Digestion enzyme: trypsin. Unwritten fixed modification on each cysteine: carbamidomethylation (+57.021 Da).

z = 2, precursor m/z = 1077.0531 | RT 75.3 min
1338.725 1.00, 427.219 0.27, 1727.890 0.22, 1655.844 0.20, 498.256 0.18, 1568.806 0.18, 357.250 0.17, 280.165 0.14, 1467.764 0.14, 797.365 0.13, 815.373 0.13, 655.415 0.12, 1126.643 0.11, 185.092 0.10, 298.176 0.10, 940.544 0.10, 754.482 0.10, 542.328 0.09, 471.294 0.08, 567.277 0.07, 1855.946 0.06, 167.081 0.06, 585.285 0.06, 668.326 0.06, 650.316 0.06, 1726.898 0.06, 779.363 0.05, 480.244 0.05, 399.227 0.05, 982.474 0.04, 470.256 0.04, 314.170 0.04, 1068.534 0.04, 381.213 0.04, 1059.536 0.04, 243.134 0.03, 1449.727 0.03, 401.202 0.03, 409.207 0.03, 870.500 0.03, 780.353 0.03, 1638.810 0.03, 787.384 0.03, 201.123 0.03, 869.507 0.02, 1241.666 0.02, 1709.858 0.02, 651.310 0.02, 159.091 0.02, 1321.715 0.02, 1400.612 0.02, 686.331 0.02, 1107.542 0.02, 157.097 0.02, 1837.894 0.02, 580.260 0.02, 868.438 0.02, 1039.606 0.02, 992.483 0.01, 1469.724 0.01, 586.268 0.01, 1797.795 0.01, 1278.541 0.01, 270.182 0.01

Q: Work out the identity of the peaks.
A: 157.097 is a2, 167.081 is b2-H2O, 185.092 is b2, 201.123 is internal-SL, 243.134 is internal-LE, 270.182 is a3, 280.165 is b3-H2O, 298.176 is b3, 314.170 is internal-LEA, 357.250 is y3, 401.202 is internal-SLEA, 409.207 is b4-H2O, 427.219 is b4, 470.256 is a5, 471.294 is y4, 480.244 is b5-H2O, 498.256 is b5, 542.328 is y5, 567.277 is b6-H2O, 585.285 is b6, 655.415 is y6, 668.326 is b7-H2O, 686.331 is b7, 754.482 is y7, 787.384 is a8, 797.365 is b8-H2O, 815.373 is b8, 869.507 is y8, 940.544 is y9, 1039.606 is y10, 1068.534 is p-NH3 2+, 1126.643 is y11, 1241.666 is y12, 1321.715 is y13-NH3, 1338.725 is y13, 1467.764 is y14, 1568.806 is y15, 1638.810 is y16-NH3, 1655.844 is y16, 1709.858 is y17-NH3, 1726.898 is y17, 1837.894 is y18-H2O, 1855.946 is y18

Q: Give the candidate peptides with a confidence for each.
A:
1. PSLEASTEPDSVADVLANPLK, 99%

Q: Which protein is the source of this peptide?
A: Cytosolic Fe-S cluster assembly factor NBP35 (NBP35, A0A8S8ZC52), residues 3 to 23.